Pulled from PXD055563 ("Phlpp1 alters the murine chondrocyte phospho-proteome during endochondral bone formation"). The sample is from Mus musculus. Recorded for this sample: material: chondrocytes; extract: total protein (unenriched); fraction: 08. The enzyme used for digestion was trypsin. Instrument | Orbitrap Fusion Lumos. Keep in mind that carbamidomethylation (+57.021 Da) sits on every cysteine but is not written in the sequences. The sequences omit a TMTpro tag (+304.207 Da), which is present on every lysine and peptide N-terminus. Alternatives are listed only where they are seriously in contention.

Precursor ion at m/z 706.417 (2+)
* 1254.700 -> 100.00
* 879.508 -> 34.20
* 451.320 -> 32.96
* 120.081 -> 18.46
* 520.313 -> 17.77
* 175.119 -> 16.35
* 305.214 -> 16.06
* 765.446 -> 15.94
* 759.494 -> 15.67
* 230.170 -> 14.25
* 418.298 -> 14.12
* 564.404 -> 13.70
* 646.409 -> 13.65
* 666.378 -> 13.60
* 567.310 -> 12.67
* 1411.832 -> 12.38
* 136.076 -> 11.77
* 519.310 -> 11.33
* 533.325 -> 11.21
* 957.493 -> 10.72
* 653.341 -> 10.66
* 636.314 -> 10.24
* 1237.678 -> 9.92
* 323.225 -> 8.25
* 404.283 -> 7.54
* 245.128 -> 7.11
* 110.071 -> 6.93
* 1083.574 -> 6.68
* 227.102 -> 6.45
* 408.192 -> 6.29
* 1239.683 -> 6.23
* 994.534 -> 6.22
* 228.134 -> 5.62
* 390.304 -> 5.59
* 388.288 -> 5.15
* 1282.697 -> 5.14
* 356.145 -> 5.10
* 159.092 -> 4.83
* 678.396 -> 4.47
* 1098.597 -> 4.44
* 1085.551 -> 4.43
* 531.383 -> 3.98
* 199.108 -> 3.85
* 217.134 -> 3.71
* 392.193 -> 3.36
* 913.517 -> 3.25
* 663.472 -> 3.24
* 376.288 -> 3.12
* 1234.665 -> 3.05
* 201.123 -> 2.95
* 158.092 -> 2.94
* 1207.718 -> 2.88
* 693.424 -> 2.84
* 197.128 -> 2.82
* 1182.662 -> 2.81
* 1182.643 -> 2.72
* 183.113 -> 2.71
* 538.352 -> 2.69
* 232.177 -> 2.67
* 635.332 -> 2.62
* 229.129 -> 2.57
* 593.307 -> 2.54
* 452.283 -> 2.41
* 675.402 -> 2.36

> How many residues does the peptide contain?
Residue count: 9.

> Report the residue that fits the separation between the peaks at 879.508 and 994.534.
They sit 115.026 apart, and that matches aspartate (D) (residue mass 115.027).

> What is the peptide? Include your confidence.
LDLLPFYAR
Confidence in the match: 99%

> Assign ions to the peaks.
120.081 (F immonium), 136.076 (Y immonium), 158.092 (y1-NH3), 175.119 (y1), 229.129 (y2-NH3), 305.214 (tag ion), 390.304 (a1), 392.193 (y3-NH3), 408.192 (PFY internal), 418.298 (b1), 533.325 (b2), 636.314 (y5-NH3), 646.409 (b3), 653.341 (y5), 759.494 (b4), 879.508 (y7), 994.534 (y8), 1411.832 (precursor)

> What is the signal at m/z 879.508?
m/z 879.508 = y7; the last 7 residues (LLPFYAR), charge 1+.